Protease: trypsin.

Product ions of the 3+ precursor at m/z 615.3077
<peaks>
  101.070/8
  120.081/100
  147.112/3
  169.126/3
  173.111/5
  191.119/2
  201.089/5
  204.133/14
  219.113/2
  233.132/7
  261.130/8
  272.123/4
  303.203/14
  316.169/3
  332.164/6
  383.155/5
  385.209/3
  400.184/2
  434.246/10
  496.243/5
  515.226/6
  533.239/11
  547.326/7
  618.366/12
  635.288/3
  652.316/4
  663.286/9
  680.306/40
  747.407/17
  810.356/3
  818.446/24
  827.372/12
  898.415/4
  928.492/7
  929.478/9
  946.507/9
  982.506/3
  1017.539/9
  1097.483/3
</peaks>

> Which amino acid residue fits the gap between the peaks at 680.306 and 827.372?
They sit 147.066 apart, and that matches phenylalanine (F) (residue mass 147.068).

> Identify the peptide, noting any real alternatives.
1. M(ox)LASNFFAQAEALMVGK, probability 0.99

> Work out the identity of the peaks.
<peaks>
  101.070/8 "Q immonium"
  120.081/100 "F immonium"
  147.112/3 "y1"
  169.126/3 "?"
  173.111/5 "?"
  191.119/2 "int FA-CO"
  201.089/5 "int AE"
  204.133/14 "y2"
  219.113/2 "int FA"
  233.132/7 "a2"
  261.130/8 "b2"
  272.123/4 "int AEA"
  303.203/14 "y3"
  316.169/3 "int ALM"
  332.164/6 "b3"
  383.155/5 "?"
  385.209/3 "int AEAL"
  400.184/2 "int AQAE"
  434.246/10 "y4"
  496.243/5 "?"
  515.226/6 "b5-H2O"
  533.239/11 "b5"
  547.326/7 "y5"
  618.366/12 "y6"
  635.288/3 "?"
  652.316/4 "a6"
  663.286/9 "b6-NH3"
  680.306/40 "b6"
  747.407/17 "y7"
  810.356/3 "b7-NH3"
  818.446/24 "y8"
  827.372/12 "b7"
  898.415/4 "b8"
  928.492/7 "y9-H2O"
  929.478/9 "y9-NH3"
  946.507/9 "y9"
  982.506/3 "?"
  1017.539/9 "y10"
  1097.483/3 "?"
</peaks>

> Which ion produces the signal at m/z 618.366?
The annotation at m/z 618.366 is y6, which stands for the last 6 residues (ALMVGK), charge 1+.

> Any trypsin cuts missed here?
No site was missed.